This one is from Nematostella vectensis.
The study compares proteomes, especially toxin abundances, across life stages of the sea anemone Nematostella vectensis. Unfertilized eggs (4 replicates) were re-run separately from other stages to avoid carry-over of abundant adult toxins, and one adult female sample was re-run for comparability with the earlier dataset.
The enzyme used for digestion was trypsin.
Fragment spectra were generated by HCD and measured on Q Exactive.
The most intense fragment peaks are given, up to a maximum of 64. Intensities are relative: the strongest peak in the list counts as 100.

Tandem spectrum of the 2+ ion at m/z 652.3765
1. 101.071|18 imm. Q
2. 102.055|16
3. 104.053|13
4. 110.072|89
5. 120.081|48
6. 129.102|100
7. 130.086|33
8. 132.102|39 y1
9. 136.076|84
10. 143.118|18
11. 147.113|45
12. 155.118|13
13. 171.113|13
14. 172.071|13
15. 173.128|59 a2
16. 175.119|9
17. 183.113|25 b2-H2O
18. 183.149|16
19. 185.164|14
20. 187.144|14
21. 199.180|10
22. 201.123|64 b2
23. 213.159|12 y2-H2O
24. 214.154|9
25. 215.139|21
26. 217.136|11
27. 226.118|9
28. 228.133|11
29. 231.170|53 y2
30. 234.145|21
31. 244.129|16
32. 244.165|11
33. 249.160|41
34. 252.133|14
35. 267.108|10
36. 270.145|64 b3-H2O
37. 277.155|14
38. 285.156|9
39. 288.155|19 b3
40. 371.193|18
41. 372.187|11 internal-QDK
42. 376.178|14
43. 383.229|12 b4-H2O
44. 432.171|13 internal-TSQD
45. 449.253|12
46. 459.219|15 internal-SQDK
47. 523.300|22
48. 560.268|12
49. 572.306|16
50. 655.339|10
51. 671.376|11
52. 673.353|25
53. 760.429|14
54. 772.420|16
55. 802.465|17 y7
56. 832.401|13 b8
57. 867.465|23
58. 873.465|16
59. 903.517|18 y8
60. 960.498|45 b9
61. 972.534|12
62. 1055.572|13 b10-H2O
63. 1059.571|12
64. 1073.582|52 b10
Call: ISSLTSQDKIVL (confidence 0.99)
Calculated mass: 1302.7395 Da
Share of listed intensity explained: 36%
Bonds covered: 8 of 11
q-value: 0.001
From protein: Uncharacterized protein (NEMVEDRAFT_v1g210881, A7SE62)
Protein's organism: Nematostella vectensis
Cleavage: one end was not made by the enzyme